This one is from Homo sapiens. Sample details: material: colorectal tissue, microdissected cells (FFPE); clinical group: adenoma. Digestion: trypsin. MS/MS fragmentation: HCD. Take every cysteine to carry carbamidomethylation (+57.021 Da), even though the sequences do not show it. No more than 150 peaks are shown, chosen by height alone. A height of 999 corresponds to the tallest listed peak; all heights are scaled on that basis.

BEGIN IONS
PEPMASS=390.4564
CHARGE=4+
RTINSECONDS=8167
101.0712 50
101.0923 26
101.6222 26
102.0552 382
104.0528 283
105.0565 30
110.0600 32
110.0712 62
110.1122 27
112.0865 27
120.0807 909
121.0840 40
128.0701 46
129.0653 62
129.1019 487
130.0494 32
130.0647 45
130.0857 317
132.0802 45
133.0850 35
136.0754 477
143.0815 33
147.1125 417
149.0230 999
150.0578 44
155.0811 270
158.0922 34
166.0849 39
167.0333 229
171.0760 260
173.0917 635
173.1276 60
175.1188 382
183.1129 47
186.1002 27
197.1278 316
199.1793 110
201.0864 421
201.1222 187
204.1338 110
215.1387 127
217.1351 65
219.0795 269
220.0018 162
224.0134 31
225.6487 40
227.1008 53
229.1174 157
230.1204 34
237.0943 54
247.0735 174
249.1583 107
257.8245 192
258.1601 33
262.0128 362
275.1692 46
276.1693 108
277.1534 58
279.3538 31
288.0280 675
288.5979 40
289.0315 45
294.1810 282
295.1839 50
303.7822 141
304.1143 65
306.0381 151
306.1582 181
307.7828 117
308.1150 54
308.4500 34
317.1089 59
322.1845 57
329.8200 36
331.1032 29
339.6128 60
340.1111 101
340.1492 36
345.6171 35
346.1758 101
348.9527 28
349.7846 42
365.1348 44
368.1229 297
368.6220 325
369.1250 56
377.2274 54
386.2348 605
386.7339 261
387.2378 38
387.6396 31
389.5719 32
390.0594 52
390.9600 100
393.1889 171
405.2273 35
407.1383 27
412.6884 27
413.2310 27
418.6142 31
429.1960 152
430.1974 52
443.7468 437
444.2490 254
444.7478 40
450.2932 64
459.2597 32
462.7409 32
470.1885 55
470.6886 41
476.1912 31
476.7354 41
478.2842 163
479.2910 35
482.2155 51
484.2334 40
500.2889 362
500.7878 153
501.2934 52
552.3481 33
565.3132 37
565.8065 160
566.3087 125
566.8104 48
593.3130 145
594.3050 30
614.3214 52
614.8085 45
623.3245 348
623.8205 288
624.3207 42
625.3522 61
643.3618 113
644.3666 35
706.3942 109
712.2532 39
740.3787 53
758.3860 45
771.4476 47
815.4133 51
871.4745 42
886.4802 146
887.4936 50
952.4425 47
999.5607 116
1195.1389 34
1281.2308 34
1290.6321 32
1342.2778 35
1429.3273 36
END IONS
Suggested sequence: AEIDMLDIRAHFK, probability 99%
PTMs: none | Protein's organism: Homo sapiens | Observed mass: 1557.796 Da
Fragment assignments:
120.0807  F immonium
173.0917  a2
386.2348  y6++
129.1019  y1-H2O
443.7468  y7++
201.0864  b2
147.1125  y1
102.0552  E immonium
500.2889  y8++
623.3245  y10++
130.0857  y1-NH3
623.8205  y10++ isotope
104.0528  M immonium
294.1810  y2
386.7339  y6++ isotope
444.2490  y7++ isotope
257.8245  y6+++
478.2842  internal-IRAH
565.8065  y9++
500.7878  y8++ isotope
429.1960  b4
886.4802  y7
566.3087  y9++ isotope
999.5607  y8
276.1693  y2-H2O
110.0712  H immonium
277.1534  y2-NH3
614.3214  y10-H2O++
430.1974  b4 isotope
501.2934  y8++ 2nd isotope
295.1839  y2 isotope
566.8104  y9++ 2nd isotope
771.4476  y6
614.8085  y10-NH3++
624.3207  y10++ 2nd isotope
444.7478  y7++ 2nd isotope
121.0840  F immonium isotope
387.2378  y6++ 2nd isotope
479.2910  internal-IRAH isotope
258.1601  y6+++ isotope
105.0565  M immonium isotope
112.0865  R-NH3 immonium
413.2310  y3-H2O